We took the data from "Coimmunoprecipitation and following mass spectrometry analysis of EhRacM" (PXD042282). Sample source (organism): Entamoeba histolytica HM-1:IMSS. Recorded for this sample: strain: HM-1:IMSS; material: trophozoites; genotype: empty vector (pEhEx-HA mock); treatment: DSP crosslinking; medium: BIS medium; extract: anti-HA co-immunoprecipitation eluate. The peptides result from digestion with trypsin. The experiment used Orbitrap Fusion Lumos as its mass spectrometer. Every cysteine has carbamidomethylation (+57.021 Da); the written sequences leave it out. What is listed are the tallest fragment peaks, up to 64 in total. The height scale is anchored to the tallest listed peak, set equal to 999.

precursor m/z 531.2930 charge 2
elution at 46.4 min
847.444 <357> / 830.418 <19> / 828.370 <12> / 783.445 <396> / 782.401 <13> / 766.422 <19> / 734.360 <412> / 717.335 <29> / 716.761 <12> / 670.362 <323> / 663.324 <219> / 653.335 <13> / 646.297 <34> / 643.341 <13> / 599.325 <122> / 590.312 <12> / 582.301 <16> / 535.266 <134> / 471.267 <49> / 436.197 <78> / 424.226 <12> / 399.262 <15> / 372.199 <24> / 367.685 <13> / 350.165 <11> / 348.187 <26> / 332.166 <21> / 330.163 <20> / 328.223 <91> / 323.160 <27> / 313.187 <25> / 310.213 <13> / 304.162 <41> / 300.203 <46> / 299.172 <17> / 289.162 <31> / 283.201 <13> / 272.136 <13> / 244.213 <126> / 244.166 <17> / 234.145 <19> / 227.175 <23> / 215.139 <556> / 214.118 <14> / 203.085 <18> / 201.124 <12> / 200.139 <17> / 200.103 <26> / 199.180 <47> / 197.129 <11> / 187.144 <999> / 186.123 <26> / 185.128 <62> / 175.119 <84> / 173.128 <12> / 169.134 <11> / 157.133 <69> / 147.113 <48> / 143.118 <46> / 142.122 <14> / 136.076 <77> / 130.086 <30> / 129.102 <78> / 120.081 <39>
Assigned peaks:
* 187.144 = a2
* 215.139 = b2
* 734.360 = y6
* 783.445 = y7-CH4SO
* 847.444 = y7
* 670.362 = y6-CH4SO
* 663.324 = y5
* 535.266 = y4
* 599.325 = y5-CH4SO
* 328.223 = b3
* 175.119 = y1
* 436.197 = y3
* 157.133 = internal-LA-CO
* 185.128 = internal-LA
* 471.267 = y4-CH4SO
* 199.180 = internal-LL-CO
* 646.297 = y5-NH3
* 289.162 = y2
* 717.335 = y6-NH3
* 200.103 = internal-AQ
* 313.187 = internal-LAQ
* 372.199 = y3-CH4SO
* 227.175 = internal-LL
* 332.166 = y5++
* 830.418 = y7-NH3
* 299.172 = internal-AQV
* 399.262 = b4
* 310.213 = b3-H2O
* 367.685 = y6++
* 272.136 = y2-NH3
* 424.226 = y7++
* 197.129 = b2-H2O
Match: TLLAQVM(ox)NR
How sure: very strong
Lower-ranked matches: -
Modified residues: oxidation on M7 | Calculated mass: 1060.5699 Da | Precursor error: +1.4 ppm | Explained intensity: 83% | Bond coverage: 7 of 8 | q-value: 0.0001 | Organism: Entamoeba histolytica | Neutral mass: 1060.571 Da | Order not fixed by the main ion series: T1-L2